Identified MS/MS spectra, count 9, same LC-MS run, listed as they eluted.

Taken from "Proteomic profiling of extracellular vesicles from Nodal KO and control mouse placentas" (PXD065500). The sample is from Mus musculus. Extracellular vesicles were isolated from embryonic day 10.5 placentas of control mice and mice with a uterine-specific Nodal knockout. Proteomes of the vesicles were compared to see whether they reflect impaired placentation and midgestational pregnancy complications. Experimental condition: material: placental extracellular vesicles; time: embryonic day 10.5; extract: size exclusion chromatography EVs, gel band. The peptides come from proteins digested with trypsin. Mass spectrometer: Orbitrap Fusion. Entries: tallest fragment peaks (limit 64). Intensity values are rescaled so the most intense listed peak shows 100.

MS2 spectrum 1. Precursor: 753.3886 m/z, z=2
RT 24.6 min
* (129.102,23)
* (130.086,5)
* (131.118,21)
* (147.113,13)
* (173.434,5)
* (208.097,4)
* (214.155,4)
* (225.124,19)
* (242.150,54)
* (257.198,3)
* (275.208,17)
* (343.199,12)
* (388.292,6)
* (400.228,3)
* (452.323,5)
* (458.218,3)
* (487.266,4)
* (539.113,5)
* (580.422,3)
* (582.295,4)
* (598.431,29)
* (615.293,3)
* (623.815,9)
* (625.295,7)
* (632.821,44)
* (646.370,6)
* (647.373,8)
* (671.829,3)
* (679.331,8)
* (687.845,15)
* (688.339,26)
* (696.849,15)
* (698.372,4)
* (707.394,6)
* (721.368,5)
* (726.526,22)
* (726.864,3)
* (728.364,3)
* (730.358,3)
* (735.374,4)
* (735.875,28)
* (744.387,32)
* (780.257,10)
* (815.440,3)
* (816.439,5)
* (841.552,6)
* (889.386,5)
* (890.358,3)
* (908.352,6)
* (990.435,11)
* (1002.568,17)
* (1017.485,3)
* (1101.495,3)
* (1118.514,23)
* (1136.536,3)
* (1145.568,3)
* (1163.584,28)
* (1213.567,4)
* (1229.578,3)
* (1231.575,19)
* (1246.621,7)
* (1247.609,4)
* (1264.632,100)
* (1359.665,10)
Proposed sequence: LQTC[+58.0055]C[+58.0055]DKPLLKK
Match confidence: 90%
Protein: Albumin (Alb, P07724) | Location: 299-310
Fragment matches: {"y1-H2O": 129.10, "y1-NH3": 130.09, "y1": 147.11, "a2": 214.16, "b2-NH3": 225.12, "b2": 242.15, "y2-H2O": 257.20, "y2": 275.21, "b3": 343.20, "y3": 388.29, "internal KPLL": 452.32, "internal TC[+58.0055]C[+58.0055]D": 539.11, "y9^2+": 582.30, "y5": 598.43, "y10-H2O^2+": 623.82, "y10^2+": 632.82, "b11-NH3^2+": 671.83, "y11-H2O^2+": 687.85, "y11-NH3^2+": 688.34, "y11^2+": 696.85, "y6": 726.53, "prec-H2O^2+": 744.39, "b6": 780.26, "y7": 841.55, "b7": 908.35, "y8": 1002.57, "y9-H2O": 1145.57, "y9": 1163.58, "b10-H2O": 1213.57, "b10": 1231.58, "y10-H2O": 1246.62, "y10-NH3": 1247.61, "y10": 1264.63, "b11": 1359.67}

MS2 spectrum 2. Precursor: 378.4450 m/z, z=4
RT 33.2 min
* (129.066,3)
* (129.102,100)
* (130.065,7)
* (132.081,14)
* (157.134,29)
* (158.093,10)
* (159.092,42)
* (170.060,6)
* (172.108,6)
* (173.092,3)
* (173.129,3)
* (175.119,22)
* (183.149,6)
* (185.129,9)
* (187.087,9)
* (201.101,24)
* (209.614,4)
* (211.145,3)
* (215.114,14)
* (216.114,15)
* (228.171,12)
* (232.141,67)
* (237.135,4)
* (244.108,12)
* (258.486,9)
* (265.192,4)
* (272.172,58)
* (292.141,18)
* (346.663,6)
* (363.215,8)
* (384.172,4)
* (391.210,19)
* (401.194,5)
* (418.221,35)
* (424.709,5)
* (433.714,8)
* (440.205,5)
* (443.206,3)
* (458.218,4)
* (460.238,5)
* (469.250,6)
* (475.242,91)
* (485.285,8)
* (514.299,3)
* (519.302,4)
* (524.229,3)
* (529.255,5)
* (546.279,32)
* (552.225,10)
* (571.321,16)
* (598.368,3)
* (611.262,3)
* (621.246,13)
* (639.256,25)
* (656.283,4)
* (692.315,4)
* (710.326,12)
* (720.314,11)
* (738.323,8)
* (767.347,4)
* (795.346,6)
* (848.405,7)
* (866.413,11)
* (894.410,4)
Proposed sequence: VKPGHVC[+58.0055]SVAGWGR
Match confidence: 90%
Protein: Granzyme F (Gzmf, P08883) | Location: 137-150
Fragment matches: {"internal AG": 129.07, "y1-NH3": 158.09, "W immonium": 159.09, "y1": 175.12, "y3-NH3^2+": 201.10, "y3^2+": 209.61, "b2-NH3": 211.15, "y2-NH3": 215.11, "internal GW-CO": 216.11, "b2": 228.17, "y2": 232.14, "internal HV": 237.14, "internal GW": 244.11, "internal PGH": 292.14, "internal PGHV": 391.21, "y3-NH3": 401.19, "y3": 418.22, "b8-H2O^2+": 424.71, "b8^2+": 433.71, "y4-NH3": 458.22, "y4": 475.24, "b5": 519.30, "y5-NH3": 529.26, "y5": 546.28, "internal PGHVC[+58.0055]": 552.23, "internal PGHVC[+58.0055]S": 639.26, "b8-H2O": 848.41, "b8": 866.41}

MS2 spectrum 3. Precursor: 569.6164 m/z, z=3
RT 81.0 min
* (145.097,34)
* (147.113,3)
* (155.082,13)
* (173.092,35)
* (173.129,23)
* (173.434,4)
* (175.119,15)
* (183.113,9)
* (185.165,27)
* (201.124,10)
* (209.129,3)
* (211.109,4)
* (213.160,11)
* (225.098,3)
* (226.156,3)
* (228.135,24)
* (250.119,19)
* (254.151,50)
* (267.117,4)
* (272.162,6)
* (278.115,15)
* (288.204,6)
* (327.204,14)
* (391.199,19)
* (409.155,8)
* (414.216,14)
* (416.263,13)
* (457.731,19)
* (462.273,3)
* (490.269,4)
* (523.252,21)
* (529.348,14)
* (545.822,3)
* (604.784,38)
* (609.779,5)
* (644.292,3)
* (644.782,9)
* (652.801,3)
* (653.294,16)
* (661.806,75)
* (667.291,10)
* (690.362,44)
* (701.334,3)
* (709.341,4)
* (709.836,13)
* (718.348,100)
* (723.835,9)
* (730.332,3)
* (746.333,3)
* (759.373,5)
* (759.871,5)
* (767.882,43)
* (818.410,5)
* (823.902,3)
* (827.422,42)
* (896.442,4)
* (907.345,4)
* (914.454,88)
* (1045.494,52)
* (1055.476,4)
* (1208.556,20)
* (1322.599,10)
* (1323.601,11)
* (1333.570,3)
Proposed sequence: ATVLNYMSHC[+58.0055]IQIR
Match confidence: 90%
Protein: Pregnancy zone protein (Pzp, Q61838) | Location: 824-837
Fragment matches: {"a2": 145.10, "b2-H2O": 155.08, "b2": 173.09, "internal TV-CO": 173.13, "y1": 175.12, "internal TV-H2O": 183.11, "internal VL-CO": 185.17, "internal TV": 201.12, "internal VL": 213.16, "internal SH": 225.10, "internal LN": 228.14, "internal NY-CO": 250.12, "b3-H2O": 254.15, "b3": 272.16, "internal NY": 278.12, "y2": 288.20, "internal VLN": 327.20, "internal LNY": 391.20, "internal NYM": 409.16, "y6^2+": 414.22, "y3": 416.26, "y7^2+": 457.73, "internal VLNY": 490.27, "y8^2+": 523.25, "y4": 529.35, "y9^2+": 604.78, "y10-H2O^2+": 652.80, "y10-NH3^2+": 653.29, "y10^2+": 661.81, "y5": 690.36, "y11-H2O^2+": 709.34, "y11-NH3^2+": 709.84, "y11^2+": 718.35, "y12-NH3^2+": 759.37, "y12-NH3^2+ iso1": 759.87, "y12^2+": 767.88, "y13^2+": 818.41, "y6": 827.42, "y7-H2O": 896.44, "y7": 914.45, "y8": 1045.49, "y9": 1208.56, "y10": 1322.60, "y10 iso1": 1323.60}

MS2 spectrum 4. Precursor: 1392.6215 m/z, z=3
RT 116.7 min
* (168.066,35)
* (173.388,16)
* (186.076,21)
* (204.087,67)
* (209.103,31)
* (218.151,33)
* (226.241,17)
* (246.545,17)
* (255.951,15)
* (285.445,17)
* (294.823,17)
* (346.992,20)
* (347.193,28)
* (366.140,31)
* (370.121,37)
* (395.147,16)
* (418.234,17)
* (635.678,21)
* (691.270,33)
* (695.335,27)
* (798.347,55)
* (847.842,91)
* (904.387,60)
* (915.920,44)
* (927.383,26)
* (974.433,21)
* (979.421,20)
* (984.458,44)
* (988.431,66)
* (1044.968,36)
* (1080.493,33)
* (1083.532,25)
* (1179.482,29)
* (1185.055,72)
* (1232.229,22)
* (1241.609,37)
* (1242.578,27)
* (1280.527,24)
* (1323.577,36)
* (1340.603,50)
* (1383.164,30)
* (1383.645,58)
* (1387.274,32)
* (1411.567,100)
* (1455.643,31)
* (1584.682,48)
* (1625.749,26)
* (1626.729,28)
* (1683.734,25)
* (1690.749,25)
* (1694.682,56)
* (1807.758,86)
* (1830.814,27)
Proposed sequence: AHC[+58.0055]LSEVEHDTMPADLPAIAADFVEDQEVC[+58.0055]KNYAEAK
Match confidence: 90%
Protein: Albumin (Alb, P07724) | Location: 311-347
Fragment matches: {"b2": 209.10, "y2": 218.15, "y3": 347.19, "b3": 370.12, "y4": 418.23, "y6": 695.34, "b7": 798.35, "b15^2+": 847.84, "b16^2+": 904.39, "y15^2+": 915.92, "b8": 927.38, "b18-H2O^2+": 979.42, "y8": 984.46, "b18^2+": 988.43, "b19^2+": 1044.97, "b20^2+": 1080.49, "y9": 1083.53, "b10": 1179.48, "y21^2+": 1185.06, "y22^2+": 1241.61, "b11": 1280.53, "y11-NH3": 1323.58, "y11": 1340.60, "y25^2+": 1383.16, "y25^2+ iso1": 1383.65, "b12": 1411.57, "y12": 1455.64, "y13": 1584.68, "y14": 1683.73, "b15": 1694.68, "b16": 1807.76, "y15": 1830.81}

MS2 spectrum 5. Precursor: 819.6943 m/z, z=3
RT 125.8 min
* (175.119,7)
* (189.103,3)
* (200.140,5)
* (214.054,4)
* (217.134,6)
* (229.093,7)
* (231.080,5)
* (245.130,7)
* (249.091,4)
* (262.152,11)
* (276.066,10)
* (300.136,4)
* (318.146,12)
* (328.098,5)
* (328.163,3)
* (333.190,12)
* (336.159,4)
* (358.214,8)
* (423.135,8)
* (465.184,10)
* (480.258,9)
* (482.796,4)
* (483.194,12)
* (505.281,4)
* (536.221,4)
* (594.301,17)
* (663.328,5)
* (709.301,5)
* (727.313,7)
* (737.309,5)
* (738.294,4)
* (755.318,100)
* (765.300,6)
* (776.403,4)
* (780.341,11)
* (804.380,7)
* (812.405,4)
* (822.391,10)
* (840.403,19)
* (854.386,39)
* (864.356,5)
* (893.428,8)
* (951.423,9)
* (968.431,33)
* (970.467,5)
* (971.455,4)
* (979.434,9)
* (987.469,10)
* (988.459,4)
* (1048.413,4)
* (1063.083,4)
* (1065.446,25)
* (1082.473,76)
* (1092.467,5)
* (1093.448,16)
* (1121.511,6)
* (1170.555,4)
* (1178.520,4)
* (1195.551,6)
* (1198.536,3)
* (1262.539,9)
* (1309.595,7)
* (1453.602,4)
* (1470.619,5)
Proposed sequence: FSTM[+15.9949]PFLFC[+58.0055]NINNVC[+58.0055]NFASR
Match confidence: 90%
Protein: Collagen alpha-1(IV) chain (Col4a1, P02463) | Location: 1497-1516
Fragment matches: {"y1": 175.12, "internal PF-CO": 217.13, "internal NN": 229.09, "internal TM[+15.9949]-H2O": 231.08, "internal PF": 245.13, "internal TM[+15.9949]": 249.09, "y2": 262.15, "internal C[+58.0055]N": 276.07, "b3-H2O": 318.15, "internal NNV": 328.16, "y3": 333.19, "b3": 336.16, "internal PFL": 358.21, "internal FC[+58.0055]N": 423.14, "b4-H2O": 465.18, "y4": 480.26, "b4": 483.19, "internal PFLF": 505.28, "internal LFC[+58.0055]N": 536.22, "y5": 594.30, "b6-H2O": 709.30, "b6": 727.31, "y6-H2O": 737.31, "y6-NH3": 738.29, "y6": 755.32, "b7-CH4SO": 776.40, "internal PFLFC[+58.0055]N": 780.34, "a7": 812.41, "b7-H2O": 822.39, "b7": 840.40, "y7": 854.39, "y8": 968.43, "y16-NH3^2+": 979.43, "b8": 987.47, "b8 iso1": 988.46, "y9-NH3": 1065.45, "y9": 1082.47, "y10-NH3": 1178.52, "y10": 1195.55, "b10-CH4SO": 1198.54, "b10": 1262.54, "y11": 1309.60, "y12-NH3": 1453.60, "y12": 1470.62}

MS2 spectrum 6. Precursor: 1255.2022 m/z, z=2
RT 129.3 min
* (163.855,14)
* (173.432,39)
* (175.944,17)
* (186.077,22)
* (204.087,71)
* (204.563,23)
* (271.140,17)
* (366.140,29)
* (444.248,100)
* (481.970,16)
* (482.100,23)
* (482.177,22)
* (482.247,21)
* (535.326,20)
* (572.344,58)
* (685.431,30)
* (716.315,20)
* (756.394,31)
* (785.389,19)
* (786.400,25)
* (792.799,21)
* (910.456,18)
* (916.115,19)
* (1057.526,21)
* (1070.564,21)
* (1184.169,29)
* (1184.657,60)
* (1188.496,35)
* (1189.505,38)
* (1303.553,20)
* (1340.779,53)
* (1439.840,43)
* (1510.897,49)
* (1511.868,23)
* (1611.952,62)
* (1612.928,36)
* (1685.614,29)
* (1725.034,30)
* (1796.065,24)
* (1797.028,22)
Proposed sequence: AAPLSLC[+58.0055]ALTAVDQSVLLLKPEAK
Match confidence: 90%
Protein: Pregnancy zone protein (Pzp, Q61838) | Location: 588-611
Fragment matches: {"y4": 444.25, "b6-H2O": 535.33, "y5": 572.34, "y6": 685.43, "b8": 785.39, "b11": 1070.56, "y22^2+": 1184.17, "y22^2+ iso1": 1184.66, "y12": 1340.78, "y13": 1439.84, "y14": 1510.90, "y15": 1611.95, "y16": 1725.03, "y17": 1796.07}

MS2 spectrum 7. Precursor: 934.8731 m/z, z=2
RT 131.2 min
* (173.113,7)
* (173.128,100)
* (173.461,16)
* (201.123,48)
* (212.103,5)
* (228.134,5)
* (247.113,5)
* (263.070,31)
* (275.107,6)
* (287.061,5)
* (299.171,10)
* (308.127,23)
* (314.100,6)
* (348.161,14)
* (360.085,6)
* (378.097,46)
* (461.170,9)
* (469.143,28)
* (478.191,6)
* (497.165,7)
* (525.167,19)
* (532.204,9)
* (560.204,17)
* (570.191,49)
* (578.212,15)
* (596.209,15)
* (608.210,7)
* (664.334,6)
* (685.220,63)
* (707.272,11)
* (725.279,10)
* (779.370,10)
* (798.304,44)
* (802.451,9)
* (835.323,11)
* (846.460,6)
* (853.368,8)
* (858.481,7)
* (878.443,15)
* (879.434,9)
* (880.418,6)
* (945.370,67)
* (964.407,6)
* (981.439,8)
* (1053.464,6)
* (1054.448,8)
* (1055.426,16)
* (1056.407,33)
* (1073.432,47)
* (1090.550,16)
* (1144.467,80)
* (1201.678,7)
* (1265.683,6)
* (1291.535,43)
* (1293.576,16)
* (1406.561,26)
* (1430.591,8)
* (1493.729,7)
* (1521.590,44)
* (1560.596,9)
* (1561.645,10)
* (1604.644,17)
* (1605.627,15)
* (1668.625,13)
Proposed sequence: TVM[+15.9949]DDFAQFLDTC[+58.0055]C[+58.0055]K
Match confidence: 90%
Protein: Albumin (Alb, P07724) | Location: 570-584
Fragment matches: {"a2": 173.13, "b2": 201.12, "internal VM[+15.9949]": 247.11, "internal M[+15.9949]D": 263.07, "y2": 308.13, "b3": 348.16, "internal M[+15.9949]DD": 378.10, "y3": 469.14, "internal M[+15.9949]DDF": 525.17, "b5-H2O": 560.20, "y4": 570.19, "b5": 578.21, "y5": 685.22, "b6-H2O": 707.27, "b6": 725.28, "y6": 798.30, "y7": 945.37, "y8-H2O": 1055.43, "y8-NH3": 1056.41, "y8": 1073.43, "y9": 1144.47, "y10": 1291.54, "y11": 1406.56, "y12": 1521.59, "y13-CH4SO": 1604.64, "y13-CH4SO iso1": 1605.63, "y13": 1668.63}

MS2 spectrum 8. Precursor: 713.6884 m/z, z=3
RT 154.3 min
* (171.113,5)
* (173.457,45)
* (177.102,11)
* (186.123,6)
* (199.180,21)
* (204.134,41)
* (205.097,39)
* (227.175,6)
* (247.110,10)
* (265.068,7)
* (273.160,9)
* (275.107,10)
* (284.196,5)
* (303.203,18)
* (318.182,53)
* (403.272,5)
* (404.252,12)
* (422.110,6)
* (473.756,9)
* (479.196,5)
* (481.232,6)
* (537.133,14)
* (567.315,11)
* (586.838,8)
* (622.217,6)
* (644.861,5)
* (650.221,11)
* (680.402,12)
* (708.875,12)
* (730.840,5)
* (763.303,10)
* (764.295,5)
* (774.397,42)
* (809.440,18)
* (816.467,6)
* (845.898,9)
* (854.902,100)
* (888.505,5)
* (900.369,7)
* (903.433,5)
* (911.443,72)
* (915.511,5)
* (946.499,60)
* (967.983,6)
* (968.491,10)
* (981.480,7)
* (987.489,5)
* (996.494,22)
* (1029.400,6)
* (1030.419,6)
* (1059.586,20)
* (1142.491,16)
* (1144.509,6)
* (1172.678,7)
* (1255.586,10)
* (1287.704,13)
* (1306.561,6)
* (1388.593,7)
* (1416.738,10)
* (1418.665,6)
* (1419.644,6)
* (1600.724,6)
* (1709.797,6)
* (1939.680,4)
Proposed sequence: FGIIC[+58.0055]MEDLIHEIYTVGK
Match confidence: 90%
Protein: Large ribosomal subunit protein uL30 (Rpl7, P14148) | Location: 204-221
Fragment matches: {"internal GI": 171.11, "a2": 177.10, "y2-H2O": 186.12, "internal II-CO": 199.18, "y2": 204.13, "b2": 205.10, "internal II": 227.18, "internal IC[+58.0055]-CO": 247.11, "internal IC[+58.0055]": 275.11, "internal GII": 284.20, "y3": 303.20, "b3": 318.18, "y4": 404.25, "internal C[+58.0055]ME": 422.11, "y8^2+": 473.76, "internal C[+58.0055]MED": 537.13, "y5": 567.32, "y10^2+": 586.84, "y6": 680.40, "y12^2+": 708.88, "y13^2+": 774.40, "y7": 809.44, "y14-H2O^2+": 845.90, "y14^2+": 854.90, "y15^2+": 911.44, "y8": 946.50, "y16^2+": 967.98, "y16^2+ iso1": 968.49, "y17-H2O^2+": 987.49, "y17^2+": 996.49, "y9": 1059.59, "y10": 1172.68, "y11": 1287.70, "y12": 1416.74}

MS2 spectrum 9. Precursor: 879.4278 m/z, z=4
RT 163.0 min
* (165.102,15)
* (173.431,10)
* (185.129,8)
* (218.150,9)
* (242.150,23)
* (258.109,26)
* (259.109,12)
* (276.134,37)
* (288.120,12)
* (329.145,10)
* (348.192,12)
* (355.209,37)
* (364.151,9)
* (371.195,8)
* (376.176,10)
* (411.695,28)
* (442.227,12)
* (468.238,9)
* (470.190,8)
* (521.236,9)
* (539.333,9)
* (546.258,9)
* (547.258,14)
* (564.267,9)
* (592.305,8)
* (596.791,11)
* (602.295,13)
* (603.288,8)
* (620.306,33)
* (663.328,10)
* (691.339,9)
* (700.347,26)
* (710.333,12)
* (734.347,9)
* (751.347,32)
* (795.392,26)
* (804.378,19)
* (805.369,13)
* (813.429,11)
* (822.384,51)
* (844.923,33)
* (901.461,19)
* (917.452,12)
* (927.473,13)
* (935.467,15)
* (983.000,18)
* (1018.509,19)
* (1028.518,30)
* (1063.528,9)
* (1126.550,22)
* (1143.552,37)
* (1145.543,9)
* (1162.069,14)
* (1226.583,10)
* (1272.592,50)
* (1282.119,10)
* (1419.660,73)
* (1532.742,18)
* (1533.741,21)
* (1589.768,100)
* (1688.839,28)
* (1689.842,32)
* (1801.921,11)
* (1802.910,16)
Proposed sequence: FQSSAVMALQEASEAYLVGLFEDTNLC[+58.0055]AIHAK
Match confidence: 90%
Fragment matches: {"internal AL": 185.13, "y2": 218.15, "internal LQ": 242.15, "internal QE": 258.11, "b2-NH3": 259.11, "b2": 276.13, "internal EAS": 288.12, "internal QEA": 329.15, "internal AYL": 348.19, "y3": 355.21, "internal EAY": 364.15, "internal LQE": 371.20, "internal ALQE": 442.23, "b5": 521.24, "y5": 539.33, "a6": 592.31, "b6-H2O": 602.30, "b6": 620.31, "y6": 700.35, "y12^2+": 710.33, "b7": 751.35, "y14^2+": 795.39, "b8-H2O": 804.38, "b8-H2O iso1": 805.37, "y7": 813.43, "b8": 822.38, "y15^2+": 844.92, "y16^2+": 901.46, "b9-H2O": 917.45, "y8": 927.47, "b9": 935.47, "y17^2+": 983.00, "y18^2+": 1018.51, "y9": 1028.52, "b10": 1063.53, "y20^2+": 1126.55, "y10": 1143.55, "y21^2+": 1162.07, "y22^2+": 1226.58, "y11": 1272.59, "y23-NH3^2+": 1282.12, "y12": 1419.66, "y13": 1532.74, "y13 iso1": 1533.74, "y14": 1589.77, "y15": 1688.84, "y15 iso1": 1689.84, "y16": 1801.92, "y16 iso1": 1802.91}